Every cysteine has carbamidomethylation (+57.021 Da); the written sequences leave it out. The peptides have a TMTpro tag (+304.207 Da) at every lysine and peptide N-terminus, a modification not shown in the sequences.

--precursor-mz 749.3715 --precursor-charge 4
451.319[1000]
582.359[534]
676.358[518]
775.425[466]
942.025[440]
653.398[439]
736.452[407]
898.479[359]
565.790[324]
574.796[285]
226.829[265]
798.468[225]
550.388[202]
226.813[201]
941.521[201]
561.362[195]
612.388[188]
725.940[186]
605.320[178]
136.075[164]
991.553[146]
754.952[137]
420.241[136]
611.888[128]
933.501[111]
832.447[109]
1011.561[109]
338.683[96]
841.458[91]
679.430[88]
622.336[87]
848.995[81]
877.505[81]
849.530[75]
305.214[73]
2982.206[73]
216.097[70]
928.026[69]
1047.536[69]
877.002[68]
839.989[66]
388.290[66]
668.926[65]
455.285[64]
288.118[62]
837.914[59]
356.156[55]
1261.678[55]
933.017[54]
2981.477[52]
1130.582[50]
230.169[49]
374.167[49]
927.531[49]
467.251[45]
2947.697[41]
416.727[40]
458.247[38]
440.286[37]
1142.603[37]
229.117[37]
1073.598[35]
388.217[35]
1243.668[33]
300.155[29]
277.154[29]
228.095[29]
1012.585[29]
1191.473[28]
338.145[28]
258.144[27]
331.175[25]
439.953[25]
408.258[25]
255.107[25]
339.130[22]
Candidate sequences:
1. N(deam)GQAVGTNTIGSSEACMLGGMAMK | 99%
Mods: deamidation on N1
Elemental formula: C110[13C]14H210N30[15N]4O42S4
Cleavages seen: 15 of 23
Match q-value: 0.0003
Measured neutral mass: 2993.457 Da
Order not shown by the fragments: G2-Q3, T9-I10, G11-C16, G20-M21
Fragment ions:
216.097  internal TN
258.144  internal VGT
288.118  internal SEA
305.214  intact tag
374.167  internal GTNT
420.241  b1
451.319  y1
582.359  y2
605.320  b3
653.398  y3
676.358  b4
775.425  b5
832.447  b6
841.458  y5
898.479  y6
933.501  b7
1011.561  y7
1047.536  b8
1130.582  b9-H2O
1142.603  y8
1243.668  b10-H2O
1261.678  b10

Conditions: Digested with trypsin. Measured on Orbitrap Fusion Lumos.